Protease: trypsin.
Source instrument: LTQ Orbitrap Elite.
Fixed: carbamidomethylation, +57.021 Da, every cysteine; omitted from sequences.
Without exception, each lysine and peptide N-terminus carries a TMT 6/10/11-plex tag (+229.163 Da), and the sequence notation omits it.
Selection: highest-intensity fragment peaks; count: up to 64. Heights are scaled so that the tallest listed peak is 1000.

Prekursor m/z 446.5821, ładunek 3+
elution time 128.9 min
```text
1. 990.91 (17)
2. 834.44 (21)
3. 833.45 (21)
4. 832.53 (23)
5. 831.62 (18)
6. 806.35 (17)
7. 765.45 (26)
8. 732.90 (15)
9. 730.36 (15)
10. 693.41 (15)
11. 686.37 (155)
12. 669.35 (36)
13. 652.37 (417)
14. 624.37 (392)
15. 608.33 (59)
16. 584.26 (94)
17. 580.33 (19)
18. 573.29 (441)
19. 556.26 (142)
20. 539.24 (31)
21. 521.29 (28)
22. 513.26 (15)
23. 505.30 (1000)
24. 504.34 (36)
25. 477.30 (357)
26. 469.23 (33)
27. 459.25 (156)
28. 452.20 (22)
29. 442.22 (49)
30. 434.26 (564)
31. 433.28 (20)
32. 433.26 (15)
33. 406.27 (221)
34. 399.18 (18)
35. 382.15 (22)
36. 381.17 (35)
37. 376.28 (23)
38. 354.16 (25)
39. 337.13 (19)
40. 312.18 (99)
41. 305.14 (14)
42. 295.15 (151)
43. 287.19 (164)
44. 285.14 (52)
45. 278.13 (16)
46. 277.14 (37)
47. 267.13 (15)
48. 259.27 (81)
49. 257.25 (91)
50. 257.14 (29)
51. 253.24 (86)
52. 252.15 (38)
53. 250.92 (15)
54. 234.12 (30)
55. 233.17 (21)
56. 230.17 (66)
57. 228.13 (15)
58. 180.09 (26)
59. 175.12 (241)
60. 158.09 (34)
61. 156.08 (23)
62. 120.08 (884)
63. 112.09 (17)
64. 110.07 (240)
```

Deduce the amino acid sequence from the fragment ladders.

Precursor: m/z 446.5821; charge: 3+; neutral mass: 1336.724 Da.

y series, read from the C-terminus, beginning at water plus a proton (19.018):
y1 175.12: +156.10 = R
y2 312.18: +137.06 = H
y3 459.25: +147.07 = F
y4 573.29: +114.04 = N
y5 686.37: +113.08 = L/I
y6 833.45: +147.08 = F
From the last y ion to the intact peptide (MH+): 504.28 = a gap (could be F + Q, after taking off the terminal +229.16, in either order)

b ladder as read from the N-terminus, with a proton (1.007) as the base:
b1 287.19: +286.18 = G with the terminal +229.16
b2 434.26: +147.07 = F
b3 505.30: +71.04 = A
b4 652.37: +147.07 = F
b5 765.45: +113.08 = L/I

Sequence matched: GFAFINFHR (theoretical mass 1336.724 Da). Telling L from I takes more than these masses.

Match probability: 99%
Labelled peaks: 110.07 (H immonium), 112.09 (R-NH3 immonium), 120.08 (F immonium), 158.09 (y1-NH3), 175.12 (y1), 228.13 (int(IN)), 230.17 (tag ion), 257.14 (int(FH-CO)), 285.14 (int(FH)), 287.19 (b1), 295.15 (y2-NH3), 312.18 (y2), 399.18 (int(NFH)), 406.27 (a2), 434.26 (b2), 442.22 (y3-NH3), 459.25 (y3), 477.30 (a3), 505.30 (b3), 556.26 (y4-NH3), 573.29 (y4), 624.37 (a4), 652.37 (b4), 669.35 (y5-NH3), 686.37 (y5), 765.45 (b5), 833.45 (y6)